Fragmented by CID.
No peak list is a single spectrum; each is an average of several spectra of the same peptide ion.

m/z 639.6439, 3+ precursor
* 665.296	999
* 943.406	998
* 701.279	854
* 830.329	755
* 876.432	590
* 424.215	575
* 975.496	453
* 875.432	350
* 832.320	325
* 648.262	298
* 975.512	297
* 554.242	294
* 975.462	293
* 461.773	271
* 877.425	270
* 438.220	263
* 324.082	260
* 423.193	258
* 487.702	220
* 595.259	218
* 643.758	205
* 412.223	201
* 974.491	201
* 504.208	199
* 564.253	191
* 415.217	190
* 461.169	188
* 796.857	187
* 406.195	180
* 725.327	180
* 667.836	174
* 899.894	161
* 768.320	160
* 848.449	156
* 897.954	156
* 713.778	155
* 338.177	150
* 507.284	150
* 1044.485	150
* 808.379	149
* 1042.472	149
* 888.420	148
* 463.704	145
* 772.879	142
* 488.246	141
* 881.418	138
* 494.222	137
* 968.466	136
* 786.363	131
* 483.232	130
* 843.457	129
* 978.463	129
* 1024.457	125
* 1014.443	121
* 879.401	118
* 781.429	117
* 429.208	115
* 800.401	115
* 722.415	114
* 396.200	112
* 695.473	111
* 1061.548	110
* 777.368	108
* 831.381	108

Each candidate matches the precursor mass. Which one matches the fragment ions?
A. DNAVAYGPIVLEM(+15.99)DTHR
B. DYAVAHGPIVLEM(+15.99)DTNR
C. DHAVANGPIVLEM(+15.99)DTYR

Option C, DHAVANGPIVLEM(+15.99)DTYR.

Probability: 99%
Peaks accounted for:
m/z 338.18: y_2
m/z 423.19: b_4
m/z 429.21: b_9-H2O++
m/z 438.22: b_9++
m/z 463.70: y_7-NH3++
m/z 494.22: b_5
m/z 554.24: y_4
m/z 648.26: b_7-NH3
m/z 665.30: b_7
m/z 701.28: y_5
m/z 830.33: y_6
m/z 875.43: b_9
m/z 879.40: y_7-CH4SO
m/z 943.41: y_7
m/z 974.49: b_10
m/z 978.46: y_8-CH4SO
m/z 1024.46: y_8-H2O
m/z 1042.47: y_8